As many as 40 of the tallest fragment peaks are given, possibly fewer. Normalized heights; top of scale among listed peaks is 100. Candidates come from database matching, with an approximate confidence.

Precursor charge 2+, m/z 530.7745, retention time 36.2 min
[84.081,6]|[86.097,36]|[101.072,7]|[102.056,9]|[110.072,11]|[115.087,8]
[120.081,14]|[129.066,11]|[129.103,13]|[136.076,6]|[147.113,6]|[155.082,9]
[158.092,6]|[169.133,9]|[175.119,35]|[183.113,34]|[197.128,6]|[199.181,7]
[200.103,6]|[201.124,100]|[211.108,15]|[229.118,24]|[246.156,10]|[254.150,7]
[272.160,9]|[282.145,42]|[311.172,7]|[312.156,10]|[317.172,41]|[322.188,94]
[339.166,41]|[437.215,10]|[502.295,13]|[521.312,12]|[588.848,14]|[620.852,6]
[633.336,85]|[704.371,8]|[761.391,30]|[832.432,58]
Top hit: EVAGAPVDFR (confident)
Elemental formula: C47H73N13O15
Theoretical neutral mass: 1059.5349 Da
Mass error: -0.4 ppm
Explained intensity: 77%
Protein's organism: Frankia alni
Measured neutral mass: 1059.534 Da
Residues whose order the peaks leave open: E1-V2, P6-V7
Fragment annotation:
- a2, 201.12
- y2, 322.19
- y5, 633.34
- y8, 832.43
- b3-H2O, 282.15
- y5^2+, 317.17
- b4-H2O, 339.17
- y1, 175.12
- y7, 761.39
- b2, 229.12
- b2-H2O, 211.11
- F immonium, 120.08
- internal-AG, 129.07
- y3, 437.22
- internal-PVD, 312.16
- a3, 272.16
- internal-PV-CO, 169.13
- a1, 102.06
- y6, 704.37
- internal-AG-CO, 101.07
- y1-NH3, 158.09
- internal-AGA, 200.10
- internal-PV, 197.13

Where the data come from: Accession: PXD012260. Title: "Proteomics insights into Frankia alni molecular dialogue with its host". The sample analysed here came from Frankia alni ACN14a. Sample details: strain: ACN14a. Protease for the digest: trypsin. Spectrometer: Q Exactive.